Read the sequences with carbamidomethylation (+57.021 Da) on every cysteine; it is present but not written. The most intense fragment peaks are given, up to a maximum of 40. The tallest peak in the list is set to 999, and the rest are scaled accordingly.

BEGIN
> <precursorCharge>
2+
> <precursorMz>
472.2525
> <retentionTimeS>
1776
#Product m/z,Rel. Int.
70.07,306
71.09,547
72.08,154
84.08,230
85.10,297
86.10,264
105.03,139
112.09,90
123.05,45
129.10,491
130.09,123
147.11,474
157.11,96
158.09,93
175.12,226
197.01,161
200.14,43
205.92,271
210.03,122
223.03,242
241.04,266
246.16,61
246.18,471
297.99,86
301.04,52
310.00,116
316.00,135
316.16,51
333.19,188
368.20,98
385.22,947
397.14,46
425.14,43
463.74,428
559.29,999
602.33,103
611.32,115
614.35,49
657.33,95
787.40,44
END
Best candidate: RIDPETGR, 0.99
PTMs: none; Elemental formula: C38H66N14O14; Calculated mass: 942.4883 Da; Mass error: +2.3 ppm; Bonds covered: 4 of 7; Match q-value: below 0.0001; Precursor neutral mass: 942.490 Da; Order not fixed by the main ion series: I2-D3, P4-E5, T6-G7
Ion assignments:
  70.07 imm. P
  86.10 imm. L/I
  112.09 imm. R-NH3
  157.11 y1-H2O
  158.09 y1-NH3
  175.12 y1
  316.16 y3-NH3
  333.19 y3
  368.20 b3-NH3
  385.22 b3
  463.74 prec-NH3++
  559.29 y5
  611.32 b5
  787.40 y7

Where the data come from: Protease used: trypsin. Recorded on Q Exactive.